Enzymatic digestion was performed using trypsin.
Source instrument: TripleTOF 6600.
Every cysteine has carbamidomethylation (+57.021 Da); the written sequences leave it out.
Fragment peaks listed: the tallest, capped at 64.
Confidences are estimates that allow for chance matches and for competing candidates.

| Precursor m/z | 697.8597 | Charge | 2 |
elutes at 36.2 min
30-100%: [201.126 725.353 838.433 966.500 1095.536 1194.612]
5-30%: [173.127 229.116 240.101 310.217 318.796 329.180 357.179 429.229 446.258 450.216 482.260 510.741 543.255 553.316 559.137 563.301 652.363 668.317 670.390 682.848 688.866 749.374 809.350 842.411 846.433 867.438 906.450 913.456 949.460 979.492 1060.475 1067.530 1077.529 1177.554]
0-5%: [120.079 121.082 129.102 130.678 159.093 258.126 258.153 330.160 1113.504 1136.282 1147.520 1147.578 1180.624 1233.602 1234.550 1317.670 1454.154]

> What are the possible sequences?
SLVEQLGDAFSTK (confidence 99%)

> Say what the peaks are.
725.35 y7, 1095.54 y10, 838.43 y8, 1194.61 y11, 966.50 y9, 201.13 b2, 173.13 a2, 357.18 int. VEQ, 670.39 b6, 668.32 y6, 842.41 b8, 429.23 b4, 688.87 precursor-H2O++, 482.26 y4, 652.36 b6-H2O, 949.46 y9-NH3, 913.46 b9, 1077.53 y10-H2O, 1177.55 y11-NH3, 120.08 imm F, 129.10 y1-H2O, 1147.58 b11

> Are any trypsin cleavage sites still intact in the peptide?
There are none.

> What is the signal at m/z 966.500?
The peak at m/z 966.500 belongs to y9, i.e. the last 9 residues (QLGDAFSTK), charge 1+.

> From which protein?
Xylulose kinase (CEY00_Acc23857, A0A2R6Q0N6), residues 122 to 134.